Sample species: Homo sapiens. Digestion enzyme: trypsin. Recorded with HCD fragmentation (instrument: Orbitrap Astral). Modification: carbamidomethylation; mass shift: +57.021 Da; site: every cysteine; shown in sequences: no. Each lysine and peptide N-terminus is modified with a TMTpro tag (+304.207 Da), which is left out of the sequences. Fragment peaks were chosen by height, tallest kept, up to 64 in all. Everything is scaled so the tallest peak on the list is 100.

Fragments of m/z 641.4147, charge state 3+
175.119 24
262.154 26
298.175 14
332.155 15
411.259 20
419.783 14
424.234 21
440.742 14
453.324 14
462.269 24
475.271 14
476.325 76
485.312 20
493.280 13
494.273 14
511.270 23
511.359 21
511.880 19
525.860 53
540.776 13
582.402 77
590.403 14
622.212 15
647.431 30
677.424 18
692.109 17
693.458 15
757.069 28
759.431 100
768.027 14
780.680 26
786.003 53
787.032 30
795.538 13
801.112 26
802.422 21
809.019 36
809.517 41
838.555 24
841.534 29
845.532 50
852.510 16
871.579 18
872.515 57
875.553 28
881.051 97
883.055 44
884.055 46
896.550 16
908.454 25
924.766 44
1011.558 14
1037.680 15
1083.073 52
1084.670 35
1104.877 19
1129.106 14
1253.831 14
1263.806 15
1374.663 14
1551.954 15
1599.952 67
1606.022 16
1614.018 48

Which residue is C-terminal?
The residue is arginine (R).

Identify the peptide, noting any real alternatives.
TKLVLPSLISSR
Confidence: firm
Also possible: none close

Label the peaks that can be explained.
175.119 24 y1
262.154 26 y2
298.175 14 LPS internal
332.155 15 y3-NH3
411.259 20 LPSL internal
419.783 14 b2²⁺
424.234 21 unassigned
440.742 14 unassigned
453.324 14 unassigned
462.269 24 y4
475.271 14 unassigned
476.325 76 b3²⁺
485.312 20 unassigned
493.280 13 unassigned
494.273 14 unassigned
511.270 23 unassigned
511.359 21 unassigned
511.880 19 unassigned
525.860 53 b4²⁺
540.776 13 unassigned
582.402 77 b5²⁺
590.403 14 unassigned
622.212 15 unassigned
647.431 30 unassigned
677.424 18 unassigned
692.109 17 unassigned
693.458 15 unassigned
757.069 28 unassigned
759.431 100 y7
768.027 14 unassigned
780.680 26 unassigned
786.003 53 unassigned
787.032 30 unassigned
795.538 13 unassigned
801.112 26 unassigned
802.422 21 unassigned
809.019 36 unassigned
809.517 41 unassigned
838.555 24 b2
841.534 29 unassigned
845.532 50 unassigned
852.510 16 unassigned
871.579 18 unassigned
872.515 57 y8
875.553 28 unassigned
881.051 97 unassigned
883.055 44 unassigned
884.055 46 unassigned
896.550 16 unassigned
908.454 25 unassigned
924.766 44 unassigned
1011.558 14 unassigned
1037.680 15 unassigned
1083.073 52 unassigned
1084.670 35 y10
1104.877 19 unassigned
1129.106 14 unassigned
1253.831 14 unassigned
1263.806 15 unassigned
1374.663 14 unassigned
1551.954 15 unassigned
1599.952 67 unassigned
1606.022 16 unassigned
1614.018 48 unassigned